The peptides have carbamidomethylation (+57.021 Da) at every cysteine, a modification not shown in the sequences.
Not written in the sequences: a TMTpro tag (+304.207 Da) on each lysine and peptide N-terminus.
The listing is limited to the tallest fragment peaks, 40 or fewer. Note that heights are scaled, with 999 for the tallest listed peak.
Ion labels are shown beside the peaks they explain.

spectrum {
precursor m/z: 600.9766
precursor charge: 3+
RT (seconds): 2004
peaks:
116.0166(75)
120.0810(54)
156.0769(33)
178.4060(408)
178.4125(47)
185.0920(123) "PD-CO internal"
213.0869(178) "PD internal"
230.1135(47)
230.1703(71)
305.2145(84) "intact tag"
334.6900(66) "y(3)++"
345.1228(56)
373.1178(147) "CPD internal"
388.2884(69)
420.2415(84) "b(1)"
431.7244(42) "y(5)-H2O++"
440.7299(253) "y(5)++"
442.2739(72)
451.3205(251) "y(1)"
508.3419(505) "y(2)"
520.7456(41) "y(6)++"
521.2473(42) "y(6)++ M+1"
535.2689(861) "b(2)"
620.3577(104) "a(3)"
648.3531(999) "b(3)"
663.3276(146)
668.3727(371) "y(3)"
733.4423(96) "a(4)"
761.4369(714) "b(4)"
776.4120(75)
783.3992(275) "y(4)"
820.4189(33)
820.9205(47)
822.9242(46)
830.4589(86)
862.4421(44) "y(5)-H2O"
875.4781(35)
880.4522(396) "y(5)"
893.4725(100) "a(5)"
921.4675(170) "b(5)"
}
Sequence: DDILCPDCGK (confident)
Modified residues: only the fixed ones; Precursor error: +2.0 ppm; Bonds covered: 9 of 9; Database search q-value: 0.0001; Protein match: Four and a half LIM domains protein 2 (FHL2, Q14192); Protein positions: 268-277; Precursor neutral mass: 1799.908 Da

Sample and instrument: Sample source (organism): Homo sapiens. Protein cleavage by trypsin. The instrument was Orbitrap Fusion Lumos, and the fragmentation method was HCD.